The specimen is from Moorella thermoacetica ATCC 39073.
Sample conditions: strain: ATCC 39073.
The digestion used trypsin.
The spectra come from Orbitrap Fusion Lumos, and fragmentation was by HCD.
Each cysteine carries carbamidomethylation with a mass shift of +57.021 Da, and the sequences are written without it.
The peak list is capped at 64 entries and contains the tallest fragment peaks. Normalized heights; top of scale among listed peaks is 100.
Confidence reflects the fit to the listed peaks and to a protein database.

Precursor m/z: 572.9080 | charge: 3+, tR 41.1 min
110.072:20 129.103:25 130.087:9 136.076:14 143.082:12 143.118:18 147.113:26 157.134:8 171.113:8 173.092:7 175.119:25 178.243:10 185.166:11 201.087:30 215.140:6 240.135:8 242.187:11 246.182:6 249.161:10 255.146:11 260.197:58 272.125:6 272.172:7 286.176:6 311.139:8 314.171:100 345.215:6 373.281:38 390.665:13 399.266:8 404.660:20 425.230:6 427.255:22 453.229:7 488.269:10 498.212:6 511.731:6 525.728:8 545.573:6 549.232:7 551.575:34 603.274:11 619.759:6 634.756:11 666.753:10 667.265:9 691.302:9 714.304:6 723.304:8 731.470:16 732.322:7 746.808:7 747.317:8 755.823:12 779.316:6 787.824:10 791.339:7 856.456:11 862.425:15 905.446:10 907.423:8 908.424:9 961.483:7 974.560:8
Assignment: AAELAGQELESEM(+15.99)ER with a calcium ion in place of two protons (+37.947 Da) (unlocalised) (prob. 0.40)
Neutral mass: 1715.702 Da
Annotation: b2 = 143.082, y1 = 175.119, b3 = 272.125, y14^3+ = 549.232, parent-CH4SO^3+ = 551.575, y5-CH4SO = 603.274, y11-CH4SO^2+ = 634.756, y11^2+ = 666.753, y5 = 667.265, y12-CH4SO^2+ = 691.302, y12-H2O^2+ = 714.304, y12^2+ = 723.304, y6-CH4SO = 732.322, y13-CH4SO^2+ = 755.823, y13-NH3^2+ = 779.316, y13^2+ = 787.824